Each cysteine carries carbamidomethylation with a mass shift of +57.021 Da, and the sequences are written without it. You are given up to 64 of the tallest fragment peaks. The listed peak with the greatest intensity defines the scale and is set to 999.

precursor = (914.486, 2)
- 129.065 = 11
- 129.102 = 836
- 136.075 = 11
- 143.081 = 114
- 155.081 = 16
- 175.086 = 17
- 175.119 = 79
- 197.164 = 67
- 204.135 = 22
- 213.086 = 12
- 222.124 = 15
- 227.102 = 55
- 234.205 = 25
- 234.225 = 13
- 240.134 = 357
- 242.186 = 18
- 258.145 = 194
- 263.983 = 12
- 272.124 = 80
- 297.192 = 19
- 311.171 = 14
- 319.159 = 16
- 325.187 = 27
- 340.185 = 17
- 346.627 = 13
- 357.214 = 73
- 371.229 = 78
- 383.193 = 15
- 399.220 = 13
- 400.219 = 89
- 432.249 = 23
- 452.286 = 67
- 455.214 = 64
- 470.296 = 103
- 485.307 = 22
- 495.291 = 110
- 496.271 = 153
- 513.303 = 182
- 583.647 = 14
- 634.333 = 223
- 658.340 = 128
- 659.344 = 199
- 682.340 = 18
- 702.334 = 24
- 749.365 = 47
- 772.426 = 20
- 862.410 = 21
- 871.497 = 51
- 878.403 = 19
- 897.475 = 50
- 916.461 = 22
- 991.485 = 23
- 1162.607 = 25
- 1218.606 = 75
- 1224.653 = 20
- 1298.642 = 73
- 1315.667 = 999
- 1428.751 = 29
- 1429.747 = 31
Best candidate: (+43.01)-VEKIPGGIIEDSCVLR, firm, 99%
Modifications: carbamylation on the N-terminus
Elemental formula: C78H134N22O26S
Intensity explained: 62%
From protein: T-complex protein 1 subunit gamma (CCT3, P49368)
Protein's organism: Homo sapiens
Ions assigned:
mz,ion
175.119,y1
634.333,y5
749.365,y6
878.403,y7
991.485,y8
1218.606,y11
1315.667,y12
658.340,y12^2+
1428.751,y13
143.081,b1
272.124,b2
400.219,b3
513.303,b4
1298.642,y12-NH3
383.193,b3-NH3
495.291,b4-H2O
496.271,b4-NH3
485.307,a4
155.081,int(PG)
240.134,int(EK-H2O)
242.186,int(KI)
258.145,int(EK)
325.187,int(IPGG)
371.229,int(EKI)
1429.747,y13 isotope

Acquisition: The sample was obtained from Homo sapiens. Sample details: material: lung tissue; clinical group: lung squamous cell carcinoma tumor; method: label-free LC-MS/MS, Q Exactive, basic reversed-phase fractionation; fraction: bRPLC fraction 07. Protein digestion was performed with trypsin. Peptide fragmentation: HCD.